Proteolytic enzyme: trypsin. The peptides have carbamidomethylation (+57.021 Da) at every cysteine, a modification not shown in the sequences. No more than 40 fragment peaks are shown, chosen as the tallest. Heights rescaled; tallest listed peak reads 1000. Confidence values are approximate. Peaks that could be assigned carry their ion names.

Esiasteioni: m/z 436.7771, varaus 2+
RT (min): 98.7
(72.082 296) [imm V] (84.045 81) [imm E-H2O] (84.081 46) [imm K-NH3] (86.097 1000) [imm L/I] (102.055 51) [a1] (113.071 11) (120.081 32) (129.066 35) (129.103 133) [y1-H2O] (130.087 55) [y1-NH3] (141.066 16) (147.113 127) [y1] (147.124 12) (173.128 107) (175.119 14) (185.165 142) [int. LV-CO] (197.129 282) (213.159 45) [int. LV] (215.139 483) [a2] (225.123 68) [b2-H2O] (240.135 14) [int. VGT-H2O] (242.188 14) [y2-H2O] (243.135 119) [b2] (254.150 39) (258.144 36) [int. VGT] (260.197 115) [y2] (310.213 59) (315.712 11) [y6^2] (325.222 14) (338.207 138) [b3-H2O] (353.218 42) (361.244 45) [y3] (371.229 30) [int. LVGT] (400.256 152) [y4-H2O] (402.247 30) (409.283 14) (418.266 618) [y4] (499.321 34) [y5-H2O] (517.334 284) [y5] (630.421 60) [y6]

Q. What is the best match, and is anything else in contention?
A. ELLVGTLK (99%)